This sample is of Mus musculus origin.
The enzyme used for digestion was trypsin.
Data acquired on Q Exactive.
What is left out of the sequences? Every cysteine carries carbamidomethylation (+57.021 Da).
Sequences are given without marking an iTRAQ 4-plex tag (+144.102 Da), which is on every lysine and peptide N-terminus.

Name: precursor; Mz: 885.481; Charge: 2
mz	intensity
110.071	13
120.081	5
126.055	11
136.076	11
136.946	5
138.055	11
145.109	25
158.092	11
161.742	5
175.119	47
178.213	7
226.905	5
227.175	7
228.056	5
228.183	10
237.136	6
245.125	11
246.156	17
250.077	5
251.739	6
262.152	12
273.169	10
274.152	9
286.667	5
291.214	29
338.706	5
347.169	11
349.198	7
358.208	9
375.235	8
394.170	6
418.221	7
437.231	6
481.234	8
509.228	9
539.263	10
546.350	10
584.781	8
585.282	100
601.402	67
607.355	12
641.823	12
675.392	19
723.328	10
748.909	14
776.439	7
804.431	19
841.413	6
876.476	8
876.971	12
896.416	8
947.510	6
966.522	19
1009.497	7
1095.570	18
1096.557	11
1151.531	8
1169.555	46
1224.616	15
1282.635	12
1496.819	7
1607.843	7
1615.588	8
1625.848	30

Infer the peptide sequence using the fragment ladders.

The precursor ion at m/z 885.481 carries charge 2+, so its neutral mass is 1768.947 Da.

Reading from the C-terminal end, the y series starts at water plus a proton (19.018):
y1 175.119: +156.101 = R
y2 262.152: +87.033 = S
y3 375.235: +113.083 = L/I
y5 601.402: +226.167 = maybe L/I + L/I
y ion 966.522: +365.120 = a gap (residues unknown)
y ion 1095.570: +129.048 = E
y ion 1224.616: +129.046 = E
y ion 1496.819: +272.203 = K(+144.10)
Step from the final y ion to the whole peptide (MH+): 273.14 = E with the terminal +144.10

Starting from a proton (1.007), the b series reads from the N-terminus:
b1 274.152: +273.145 = E with the terminal +144.10
b2 546.350: +272.198 = K(+144.10)
b3 675.392: +129.042 = E
b4 804.431: +129.039 = E
b ion 1169.555: +365.124 = a gap (residues unknown)
b ion 1282.635: +113.080 = L/I

The complement of y 375.235 lies 113.09 from b 1282.635: L/I

What the steps support is EKEE[365.124]LLLSR; they leave the rest open. Any L could be I.

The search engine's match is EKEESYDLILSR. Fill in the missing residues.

The gap of 365.124 is SYD, calculated 365.122.
The peptide's calculated mass is 1768.945 Da.

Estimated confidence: 99%
Peaks accounted for: [(585.282, "b7++"), (601.402, "y5"), (175.119, "y1"), (1169.555, "b7"), (145.109, "tag ion"), (966.522, "y8"), (675.392, "b3"), (804.431, "b4"), (1095.570, "y9"), (246.156, "a1"), (1224.616, "y10"), (748.909, "y11++"), (641.823, "b8++"), (1282.635, "b8"), (262.152, "y2"), (876.971, "parent-NH3++"), (136.076, "immonium Y"), (158.092, "y1-NH3"), (245.125, "y2-NH3"), (546.350, "b2"), (274.152, "b1"), (358.208, "y3-NH3"), (375.235, "y3"), (876.476, "parent-H2O++"), (1496.819, "y11"), (776.439, "a4"), (227.175, "int(LI)")]